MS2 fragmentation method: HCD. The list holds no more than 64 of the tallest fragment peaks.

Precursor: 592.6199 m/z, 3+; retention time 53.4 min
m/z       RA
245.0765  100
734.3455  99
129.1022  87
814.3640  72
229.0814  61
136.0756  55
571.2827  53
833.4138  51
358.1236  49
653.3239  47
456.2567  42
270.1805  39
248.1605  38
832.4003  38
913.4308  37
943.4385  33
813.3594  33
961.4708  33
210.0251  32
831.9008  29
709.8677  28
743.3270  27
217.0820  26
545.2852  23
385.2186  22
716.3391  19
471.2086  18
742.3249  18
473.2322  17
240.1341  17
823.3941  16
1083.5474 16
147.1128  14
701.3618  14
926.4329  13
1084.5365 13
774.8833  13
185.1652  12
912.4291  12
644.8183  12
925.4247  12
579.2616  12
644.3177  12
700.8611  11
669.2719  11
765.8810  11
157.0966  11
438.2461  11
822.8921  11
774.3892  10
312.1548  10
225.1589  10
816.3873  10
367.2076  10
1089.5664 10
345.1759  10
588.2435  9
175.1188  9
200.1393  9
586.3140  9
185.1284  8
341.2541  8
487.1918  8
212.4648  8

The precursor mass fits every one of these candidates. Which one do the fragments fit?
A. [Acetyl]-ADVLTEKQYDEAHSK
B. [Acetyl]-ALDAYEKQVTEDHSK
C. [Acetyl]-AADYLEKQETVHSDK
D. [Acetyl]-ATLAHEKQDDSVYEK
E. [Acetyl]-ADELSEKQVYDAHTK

Answer: E
Matched b and y ions per candidate: 5 for A, 5 for B, 5 for C, 2 for D and 18 for E.

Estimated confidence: near certain
Identified fragments:
y1-H2O: 129.1022
imm(Y): 136.0756
y1: 147.1128
int. SE: 217.0820
b2: 229.0814
int. DE: 245.0765
y2: 248.1605
int. SEK: 345.1759
b3: 358.1236
y3-H2O: 367.2076
y3: 385.2186
y4-H2O: 438.2461
y4: 456.2567
b4: 471.2086
int. SEKQ: 473.2322
int. YDAH: 487.1918
y9++: 545.2852
y5: 571.2827
y11-H2O++: 644.3177
y11-H2O++ isotope: 644.8183
y11++: 653.3239
b6-H2O: 669.2719
y12-H2O++: 700.8611
y12-H2O++ isotope: 701.3618
y12++: 709.8677
y6-H2O: 716.3391
y6: 734.3455
y13-NH3++: 765.8810
y13++: 774.3892
y7-NH3: 816.3873
y14-H2O++: 822.8921
y14-NH3++: 823.3941
y14++: 831.9008
y14++ isotope: 832.4003
y7: 833.4138
b8-H2O: 925.4247
b8-H2O isotope: 926.4329
b8: 943.4385
y8: 961.4708
y9: 1089.5664